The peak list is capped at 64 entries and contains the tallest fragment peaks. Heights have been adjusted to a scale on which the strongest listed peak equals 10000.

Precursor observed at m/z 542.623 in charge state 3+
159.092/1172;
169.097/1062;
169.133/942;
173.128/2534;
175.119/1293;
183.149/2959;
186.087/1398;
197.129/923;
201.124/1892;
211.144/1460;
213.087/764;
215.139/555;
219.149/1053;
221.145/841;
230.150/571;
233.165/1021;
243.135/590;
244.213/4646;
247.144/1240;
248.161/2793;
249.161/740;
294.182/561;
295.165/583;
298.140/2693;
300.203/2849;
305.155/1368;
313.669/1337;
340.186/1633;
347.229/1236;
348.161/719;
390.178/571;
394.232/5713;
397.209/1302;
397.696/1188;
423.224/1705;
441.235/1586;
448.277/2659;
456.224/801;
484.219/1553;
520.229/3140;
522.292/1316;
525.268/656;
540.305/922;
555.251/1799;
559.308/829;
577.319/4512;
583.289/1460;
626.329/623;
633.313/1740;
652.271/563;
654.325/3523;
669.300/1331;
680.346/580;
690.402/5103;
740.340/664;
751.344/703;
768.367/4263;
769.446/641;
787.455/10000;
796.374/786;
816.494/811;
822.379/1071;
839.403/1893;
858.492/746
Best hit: VPAEWANAPLETVTK
Estimated confidence: confident
Molecular formula: C74H116N18O23; Matched intensity: 69%; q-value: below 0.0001; Source protein: pyruvate dehydrogenase (NADP(+)) (EHI_051060, C4LTX6); Location: 612-626; Species: Entamoeba histolytica; Measured neutral mass: 1624.847 Da
Ions assigned: 159.092 [Imm-W] | 169.097 [int. PA] | 169.133 [a2] | 173.128 [int. TV-CO] | 183.149 [int. PL-CO] | 186.087 [int. AN] | 197.129 [b2] | 201.124 [int. TV] | 211.144 [int. PL] | 215.139 [int. LE-CO] | 230.150 [y2-H2O] | 243.135 [int. LE] | 248.161 [y2] | 298.140 [int. PAE] | 340.186 [int. PLE] | 347.229 [y3] | 394.232 [y7 2+] | 397.209 [b4] | 441.235 [int. PLET] | 448.277 [y4] | 484.219 [int. PAEW] | 522.292 [y10 2+] | 540.305 [int. PLETV] | 559.308 [y5-H2O] | 577.319 [y5] | 583.289 [b5] | 626.329 [a6] | 654.325 [b6] | 669.300 [int. PAEWAN] | 690.402 [y6] | 751.344 [b7-NH3] | 768.367 [b7] | 769.446 [y7-H2O] | 787.455 [y7] | 822.379 [b8-NH3] | 839.403 [b8] | 858.492 [y8]
Probably co-isolated: NQFISTAAYLGQC[+57.0215]R (3+), giving 175.119 [y1] | 390.178 [b3] | 520.229 [y4] | 633.313 [y5] | 796.374 [y6]

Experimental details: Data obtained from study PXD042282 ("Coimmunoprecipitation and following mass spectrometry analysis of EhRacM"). Species: Entamoeba histolytica HM-1:IMSS. Experimental condition: strain: HM-1:IMSS; material: trophozoites; genotype: HA-EhRacM overexpression; treatment: DSP crosslinking; medium: BIS medium; extract: anti-HA co-immunoprecipitation eluate. The proteins had been digested by trypsin. The peptides were measured on Orbitrap Fusion Lumos.